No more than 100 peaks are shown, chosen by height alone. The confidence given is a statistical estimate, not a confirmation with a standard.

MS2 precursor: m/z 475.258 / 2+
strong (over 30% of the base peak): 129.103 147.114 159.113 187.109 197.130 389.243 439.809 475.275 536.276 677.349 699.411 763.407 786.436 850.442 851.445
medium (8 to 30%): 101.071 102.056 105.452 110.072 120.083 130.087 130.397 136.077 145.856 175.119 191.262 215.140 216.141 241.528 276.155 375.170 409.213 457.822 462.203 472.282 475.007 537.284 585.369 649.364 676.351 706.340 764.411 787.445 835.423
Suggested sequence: VSNIM[Oxidation]IEK
Confidence in the match: near certain
Next best: none in contention
PTMs: oxidation on M5
Formula: C40H72N10O14S
Matched intensity: 62%
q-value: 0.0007
Source protein: Uncharacterized protein YGL041W-A, mitochondrial (YGL041W-A, P0C5N3)
Location: 81-88
Stretches of unproven order: none
What each peak is: 102.056 = imm. E, 129.103 = y1-H2O, 130.087 = y1-NH3, 147.114 = y1, 159.113 = a2, 187.109 = b2, 276.155 = y2, 375.170 = internal NIM[Oxidation], 389.243 = y3, 462.203 = internal SNIM[Oxidation], 472.282 = y4-CH4SO, 536.276 = y4, 537.284 = y4 M+1, 585.369 = y5-CH4SO, 649.364 = y5, 699.411 = y6-CH4SO, 763.407 = y6, 764.411 = y6 M+1, 786.436 = y7-CH4SO, 787.445 = y7-CH4SO M+1, 850.442 = y7, 851.445 = y7 M+1

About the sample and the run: The analysed material came from Saccharomyces cerevisiae. Experimental condition: material: mitochondria; genotype: wild type; method: Orbitrap Exploris 480, DDA positive mode. Protease: trypsin. Fragmentation | HCD.